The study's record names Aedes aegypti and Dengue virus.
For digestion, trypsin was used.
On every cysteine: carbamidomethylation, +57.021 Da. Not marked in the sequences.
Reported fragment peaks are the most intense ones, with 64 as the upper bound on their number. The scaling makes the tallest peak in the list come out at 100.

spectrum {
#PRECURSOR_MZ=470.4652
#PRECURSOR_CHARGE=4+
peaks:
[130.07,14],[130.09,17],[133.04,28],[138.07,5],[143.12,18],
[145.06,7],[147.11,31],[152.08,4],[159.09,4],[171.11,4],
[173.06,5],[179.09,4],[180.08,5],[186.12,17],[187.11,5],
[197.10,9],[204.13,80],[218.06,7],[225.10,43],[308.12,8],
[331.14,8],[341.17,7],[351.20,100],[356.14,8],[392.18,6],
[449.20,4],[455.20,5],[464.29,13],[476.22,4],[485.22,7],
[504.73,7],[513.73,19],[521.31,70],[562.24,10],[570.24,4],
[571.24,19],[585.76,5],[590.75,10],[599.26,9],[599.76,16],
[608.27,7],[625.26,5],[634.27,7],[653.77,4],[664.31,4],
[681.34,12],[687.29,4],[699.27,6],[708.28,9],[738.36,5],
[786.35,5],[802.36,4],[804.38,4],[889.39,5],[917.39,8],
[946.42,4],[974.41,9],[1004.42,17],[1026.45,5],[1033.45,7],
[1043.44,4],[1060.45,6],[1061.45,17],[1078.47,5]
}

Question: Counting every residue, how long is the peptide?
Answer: 17 residues long.

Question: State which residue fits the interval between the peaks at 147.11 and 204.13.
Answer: The step is 57.02; glycine (G) has residue mass 57.02 and matches it.

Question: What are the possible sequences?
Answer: HSMVDRGWGN(deam)GCGLFGK
Conf.: 0.99

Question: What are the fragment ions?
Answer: y1-NH3 130.09 | imm(C(cam)) 133.04 | internal-GL-CO 143.12 | internal-GN(deam)-CO 145.06 | y1 147.11 | imm(W) 159.09 | internal-GL 171.11 | internal-GN(deam) 173.06 | y2-H2O 186.12 | y2-NH3 187.11 | a2 197.10 | y2 204.13 | internal-GC 218.06 | b2 225.10 | internal-CGL 331.14 | y6(2+) 341.17 | y3 351.20 | b3 356.14 | b7(2+) 392.18 | b4 455.20 | y4 464.29 | b8-H2O(2+) 476.22 | b8(2+) 485.22 | b9-H2O(2+) 504.73 | b9(2+) 513.73 | y5 521.31 | b10-H2O(2+) 562.24 | b5 570.24 | b10(2+) 571.24 | b11-H2O(2+) 590.75 | b11(2+) 599.76 | y6-NH3 664.31 | y6 681.34 | b13-H2O(2+) 699.27 | b13(2+) 708.28 | y7 738.36 | b9 1026.45

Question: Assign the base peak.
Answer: m/z 351.20 = y3; the last 3 residues (FGK), charge 1+.

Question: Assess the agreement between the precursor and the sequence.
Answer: Computed m/z 470.4648, giving +0.8 ppm error.

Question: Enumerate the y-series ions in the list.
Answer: y1, y2, y3, y4, y5, y6 and y7.